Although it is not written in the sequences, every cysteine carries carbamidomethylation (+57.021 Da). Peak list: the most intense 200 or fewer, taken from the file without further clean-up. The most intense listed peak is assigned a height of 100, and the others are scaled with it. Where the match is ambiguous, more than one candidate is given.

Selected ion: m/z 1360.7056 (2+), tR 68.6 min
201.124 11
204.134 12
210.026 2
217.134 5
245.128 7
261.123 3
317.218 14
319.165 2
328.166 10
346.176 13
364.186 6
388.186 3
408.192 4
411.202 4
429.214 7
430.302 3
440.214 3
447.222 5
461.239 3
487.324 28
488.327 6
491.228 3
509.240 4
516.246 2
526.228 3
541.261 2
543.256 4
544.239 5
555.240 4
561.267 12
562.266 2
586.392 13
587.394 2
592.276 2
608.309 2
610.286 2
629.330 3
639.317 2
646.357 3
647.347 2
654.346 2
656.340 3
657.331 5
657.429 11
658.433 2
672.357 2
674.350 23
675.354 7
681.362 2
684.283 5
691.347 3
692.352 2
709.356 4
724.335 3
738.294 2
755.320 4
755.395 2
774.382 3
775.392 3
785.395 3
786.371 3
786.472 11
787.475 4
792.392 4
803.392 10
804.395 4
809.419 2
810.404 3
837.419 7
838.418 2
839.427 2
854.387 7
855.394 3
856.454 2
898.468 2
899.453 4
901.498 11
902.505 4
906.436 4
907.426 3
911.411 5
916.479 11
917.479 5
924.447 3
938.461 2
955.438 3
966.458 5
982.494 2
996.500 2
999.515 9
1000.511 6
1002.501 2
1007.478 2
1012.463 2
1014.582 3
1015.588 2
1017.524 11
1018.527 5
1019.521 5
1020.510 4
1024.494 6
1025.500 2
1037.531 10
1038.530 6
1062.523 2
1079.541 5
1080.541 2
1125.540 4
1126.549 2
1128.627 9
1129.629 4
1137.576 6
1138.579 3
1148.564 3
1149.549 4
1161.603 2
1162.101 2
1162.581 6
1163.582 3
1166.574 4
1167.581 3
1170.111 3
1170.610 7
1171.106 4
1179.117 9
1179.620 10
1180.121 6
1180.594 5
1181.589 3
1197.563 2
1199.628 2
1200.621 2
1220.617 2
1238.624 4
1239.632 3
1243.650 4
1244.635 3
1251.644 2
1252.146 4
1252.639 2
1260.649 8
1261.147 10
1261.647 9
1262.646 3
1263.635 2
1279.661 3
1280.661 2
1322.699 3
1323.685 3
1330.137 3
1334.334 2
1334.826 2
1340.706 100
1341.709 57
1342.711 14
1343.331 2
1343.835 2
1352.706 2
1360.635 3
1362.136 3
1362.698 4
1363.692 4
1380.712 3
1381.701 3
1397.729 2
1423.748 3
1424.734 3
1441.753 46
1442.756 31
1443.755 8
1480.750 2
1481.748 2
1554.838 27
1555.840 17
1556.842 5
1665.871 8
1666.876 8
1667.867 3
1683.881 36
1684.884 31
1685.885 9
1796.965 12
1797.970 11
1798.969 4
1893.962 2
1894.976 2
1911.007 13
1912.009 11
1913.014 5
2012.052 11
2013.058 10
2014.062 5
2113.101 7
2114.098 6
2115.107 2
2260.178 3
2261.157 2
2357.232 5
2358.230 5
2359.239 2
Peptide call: TVYPFTTNIELTPDNIDEAVGLIGK
Assignment confidence: 99%
Next best: none
Molecular formula: C123H194N28O41; Precursor mass error: +0.4 ppm; Measured neutral mass: 2719.397 Da
Peak assignments:
1340.706	y13
1341.709	y13 13C
1441.753	y14
1683.881	y16
1442.756	y14 13C
1684.884	y16 13C
487.324	y5
1554.838	y15
674.350	PFTTNI internal
1555.840	y15 13C
317.218	y3
1342.711	y13 13C2
346.176	b3-H2O
1911.007	y18
586.392	y6
1796.965	y17
561.267	PFTTN internal
204.134	y2
2012.052	y19
657.429	y7
786.472	y8
201.124	b2
901.498	y9
1912.009	y18 13C
1797.970	y17 13C
1179.620	y22++ 13C
1261.147	y23++ 13C
2013.058	y19 13C
1037.531	b9
1128.627	y11
1685.885	y16 13C2
1261.647	y23++ 13C2
1179.117	y22++
1260.649	y23++
1443.755	y14 13C2
1665.871	y16-H2O
1666.876	y16-H2O 13C
245.128	PF internal
2113.101	y20
1170.610	y22-NH3++
675.354	PFTTNI internal 13C
1180.121	y22++ 13C2
488.327	y5 13C
2114.098	y20 13C
364.186	b3
1038.530	b9 13C
1556.842	y15 13C2
217.134	PF-CO internal
1913.014	y18 13C2
2357.232	y22
2014.062	y19 13C2
2358.230	y22 13C
684.283	PDNIDE internal
447.222	PFTT internal
1171.106	y22-NH3++ 13C
1243.650	y12
1129.629	y11 13C
555.240	PDNID internal
1362.698	b12-H2O
408.192	YPF internal
1252.146	y23-H2O++ 13C
1020.510	b9-NH3
906.436	b8-H2O
792.392	b7-H2O
1166.574	b10
1149.549	b10-NH3
787.475	y8 13C
709.356	b6
902.505	y9 13C
1363.692	b12-H2O 13C
1798.969	y17 13C2
509.240	YPFT internal
1014.582	y10
1170.111	y22-H2O++
1380.712	b12
1323.685	y13-NH3
1279.661	b11
430.302	y4
1148.564	b10-H2O
810.404	b7
1423.748	y14-H2O
1322.699	y13-H2O
924.447	b8
1138.579	a10
907.426	b8-NH3
1167.581	b10 13C
691.347	b6-H2O
440.214	PDNI internal
1667.867	y16-H2O 13C2
2260.178	y21
461.239	b4
1424.734	y14-NH3
261.123	YP internal
2359.239	y22 13C2
587.394	y6 13C
658.433	y7 13C
2115.107	y20 13C2
1252.639	y23-H2O++ 13C2
562.266	PFTTN internal 13C
681.362	a6
1251.644	y23-H2O++
1280.661	b11 13C
692.352	b6-H2O 13C
608.309	b5
1015.588	y10 13C
1352.706	a12

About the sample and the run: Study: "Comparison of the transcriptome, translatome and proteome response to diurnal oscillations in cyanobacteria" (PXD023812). Sample species: Synechocystis sp. PCC 6803 substr. GT-I. The sample: strain: PCC 6803 substrain GT-I; material: cells; medium: BG-11; setting: turbidostat photobioreactor, artificial day-night light regime, 7% CO2. The digestion used trypsin. Peptides were fragmented with HCD and the spectra were recorded on Q Exactive HF.